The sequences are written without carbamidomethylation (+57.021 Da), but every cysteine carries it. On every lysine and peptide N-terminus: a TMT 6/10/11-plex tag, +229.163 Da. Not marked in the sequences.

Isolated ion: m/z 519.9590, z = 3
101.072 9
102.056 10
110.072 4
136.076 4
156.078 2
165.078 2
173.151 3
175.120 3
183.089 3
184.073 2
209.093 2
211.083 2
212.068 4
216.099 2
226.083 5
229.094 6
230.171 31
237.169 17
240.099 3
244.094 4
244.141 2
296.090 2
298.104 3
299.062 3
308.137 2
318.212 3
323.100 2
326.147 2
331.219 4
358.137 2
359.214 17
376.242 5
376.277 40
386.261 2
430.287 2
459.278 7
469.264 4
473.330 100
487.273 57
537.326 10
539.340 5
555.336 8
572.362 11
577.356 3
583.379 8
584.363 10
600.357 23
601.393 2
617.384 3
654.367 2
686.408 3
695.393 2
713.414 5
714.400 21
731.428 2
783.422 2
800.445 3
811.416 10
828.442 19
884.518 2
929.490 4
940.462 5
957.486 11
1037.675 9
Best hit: EQINNEQPK (99%)
Error: -0.8 ppm
Intensity explained: 79%
Protein: Cytochrome c oxidase subunit 2 (ctaC, Q0KES8)
Location: 165-173
Observed mass: 1556.855 Da
Residues the ladder does not order: none
Explained peaks: {"473.330": "y2", "487.273": "b2", "376.277": "y1", "230.171": "intact tag", "600.357": "b3", "714.400": "b4", "828.442": "b5", "359.214": "b1", "237.169": "y2^2+", "957.486": "b6", "572.362": "a3", "811.416": "b5-NH3", "102.056": "Imm-E", "584.363": "y3-NH3", "101.072": "Imm-Q", "583.379": "y3-H2O", "459.278": "a2", "229.094": "int NN", "940.462": "b6-NH3", "226.083": "int NE-H2O", "469.264": "b2-H2O", "244.094": "int NE", "331.219": "a1", "929.490": "a6", "686.408": "a4", "800.445": "a5", "216.099": "int NE-CO", "601.393": "y3", "358.137": "int NNE"}

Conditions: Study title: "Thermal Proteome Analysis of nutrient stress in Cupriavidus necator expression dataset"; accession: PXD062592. Species: Cupriavidus necator H16. The digesting enzyme was trypsin. MS used: Q Exactive. The software merged each recognised isotope cluster into one peak at charge 1.